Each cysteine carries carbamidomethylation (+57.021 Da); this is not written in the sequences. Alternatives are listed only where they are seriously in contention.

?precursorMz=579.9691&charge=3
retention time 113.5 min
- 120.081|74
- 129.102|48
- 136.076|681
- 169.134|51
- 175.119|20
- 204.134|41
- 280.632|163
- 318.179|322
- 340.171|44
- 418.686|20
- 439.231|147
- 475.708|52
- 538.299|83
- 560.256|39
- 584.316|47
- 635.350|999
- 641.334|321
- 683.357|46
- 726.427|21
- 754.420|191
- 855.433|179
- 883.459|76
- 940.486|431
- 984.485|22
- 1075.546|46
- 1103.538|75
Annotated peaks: 136.08 imm Y; 175.12 y1; 318.18 y5++; 439.23 y3; 538.30 y4; 584.32 b5; 635.35 y5; 641.33 b6; 726.43 a7; 754.42 b7; 855.43 y7; 883.46 b8; 940.49 b9; 984.49 y8; 1075.55 a10; 1103.54 b10
Likeliest peptide: RAQIDGLEGYPVYTR [0.55]; or RAQVEGLEGYPVYTR [0.45]
Another sequence also explains some of the peaks.

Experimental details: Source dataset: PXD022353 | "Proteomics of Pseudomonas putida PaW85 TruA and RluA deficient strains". Taxon: Pseudomonas putida KT2440. Recorded for this sample: strain: PaW85 (KT2440 isogenic); material: whole cells; genotype: truA deletion; medium: M9 glucose + casamino acids; time: mid-log phase. Enzyme: trypsin. Recorded on LTQ Orbitrap XL.